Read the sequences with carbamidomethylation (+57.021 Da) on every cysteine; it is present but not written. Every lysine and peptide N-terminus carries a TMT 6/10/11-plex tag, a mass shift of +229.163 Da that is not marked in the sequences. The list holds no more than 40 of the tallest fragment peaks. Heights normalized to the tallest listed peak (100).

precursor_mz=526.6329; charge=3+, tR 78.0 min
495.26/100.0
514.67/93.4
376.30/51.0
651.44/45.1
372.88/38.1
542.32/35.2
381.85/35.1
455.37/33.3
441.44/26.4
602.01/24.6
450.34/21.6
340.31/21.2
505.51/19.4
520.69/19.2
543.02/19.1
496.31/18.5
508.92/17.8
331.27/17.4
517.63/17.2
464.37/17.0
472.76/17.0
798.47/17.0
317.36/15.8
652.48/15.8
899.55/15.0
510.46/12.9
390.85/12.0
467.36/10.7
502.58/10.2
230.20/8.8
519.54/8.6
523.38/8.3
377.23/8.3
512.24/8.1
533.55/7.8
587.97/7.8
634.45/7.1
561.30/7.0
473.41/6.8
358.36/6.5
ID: QHPSTFQFK
Reliability: very strong
Molecular formula: C68[13C]8H114N16[15N]2O18
Matched intensity: 65%
Cleavages seen: 6 of 8
From protein: Nebulin (Neb, A0A571BF58)
Species: Mus musculus
Measured neutral mass: 1576.877 Da
Order taken from the database: Q1-H2, P3-S4
Ion assignments:
495.26/100.0 = b2
514.67/93.4 = none
376.30/51.0 = y1
651.44/45.1 = y3
372.88/38.1 = none
542.32/35.2 = y7++
381.85/35.1 = b5-H2O++
455.37/33.3 = b6-H2O++
441.44/26.4 = y5-H2O++
602.01/24.6 = b8++ or y8-H2O++
450.34/21.6 = y5++
340.31/21.2 = b4++
505.51/19.4 = none
520.69/19.2 = p-H2O+++
543.02/19.1 = none
496.31/18.5 = b2 isotope
508.92/17.8 = none
331.27/17.4 = b4-H2O++
517.63/17.2 = none
464.37/17.0 = b6++
472.76/17.0 = none
798.47/17.0 = y4
317.36/15.8 = none
652.48/15.8 = y3 isotope
899.55/15.0 = y5
510.46/12.9 = none
390.85/12.0 = b5++
467.36/10.7 = a2
502.58/10.2 = none
230.20/8.8 = none
519.54/8.6 = b7-H2O++
523.38/8.3 = y2
377.23/8.3 = y1 isotope
512.24/8.1 = none
533.55/7.8 = y7-H2O++
587.97/7.8 = none
634.45/7.1 = y3-NH3
561.30/7.0 = none
473.41/6.8 = none
358.36/6.5 = none

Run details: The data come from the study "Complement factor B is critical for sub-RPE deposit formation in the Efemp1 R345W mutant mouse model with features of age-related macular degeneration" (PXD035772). This sample is of Mus musculus origin. The digest was prepared with trypsin. The mass spectrometer used was Orbitrap Fusion Lumos, with CID as the fragmentation method. Expect fragment mass errors of up to 0.5 m/z.